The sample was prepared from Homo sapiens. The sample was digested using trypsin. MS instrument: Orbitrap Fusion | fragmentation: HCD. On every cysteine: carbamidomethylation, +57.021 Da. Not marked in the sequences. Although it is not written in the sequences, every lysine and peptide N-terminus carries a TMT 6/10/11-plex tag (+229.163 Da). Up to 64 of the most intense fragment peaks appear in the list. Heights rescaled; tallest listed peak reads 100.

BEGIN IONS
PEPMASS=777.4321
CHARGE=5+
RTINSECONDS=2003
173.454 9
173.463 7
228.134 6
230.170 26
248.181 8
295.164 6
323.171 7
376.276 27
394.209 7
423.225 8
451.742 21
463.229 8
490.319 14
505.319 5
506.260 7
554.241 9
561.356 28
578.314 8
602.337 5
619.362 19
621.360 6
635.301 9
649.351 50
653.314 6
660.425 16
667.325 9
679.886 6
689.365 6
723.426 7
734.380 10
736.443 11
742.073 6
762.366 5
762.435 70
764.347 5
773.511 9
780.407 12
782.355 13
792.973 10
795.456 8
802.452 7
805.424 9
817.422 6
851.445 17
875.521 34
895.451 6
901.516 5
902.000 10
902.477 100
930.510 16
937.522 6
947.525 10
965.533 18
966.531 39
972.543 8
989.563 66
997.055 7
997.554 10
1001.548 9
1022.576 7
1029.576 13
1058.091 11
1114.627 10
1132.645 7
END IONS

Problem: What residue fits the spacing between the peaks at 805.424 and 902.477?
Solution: They sit 97.053 apart, and that matches proline (P) (residue mass 97.053).

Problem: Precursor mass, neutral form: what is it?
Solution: Computed: 3882.124 Da. Method: (m/z − 1.00728) × 5.

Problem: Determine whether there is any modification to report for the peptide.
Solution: No, none.

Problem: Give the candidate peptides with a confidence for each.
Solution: NFSAIINPPQACILAIGASEDKLVPADNEK
ID confidence: 99%

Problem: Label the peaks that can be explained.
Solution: int(IN) 228.13 | tag ion 230.17 | int(PPQ) 323.17 | y1 376.28 | y5-18(2+) 394.21 | y6(2+) 451.74 | y2 505.32 | int(PPQAC) 554.24 | b3 578.31 | y3-17 602.34 | y3 619.36 | a4 621.36 | b4 649.35 | int(PPQACI) 667.33 | int(SEDK) 689.37 | y9(2+) 736.44 | b5 762.44 | y5 805.42 | b6 875.52 | y12(2+) 902.00 | y6 902.48 | y13(2+) 937.52 | y23(3+) 965.53 | b7-17 972.54 | b7 989.56 | y7 1001.55 | y15(2+) 1022.58 | y16(2+) 1058.09 | y8 1114.63

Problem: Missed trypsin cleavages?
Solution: The count is 1, after K22.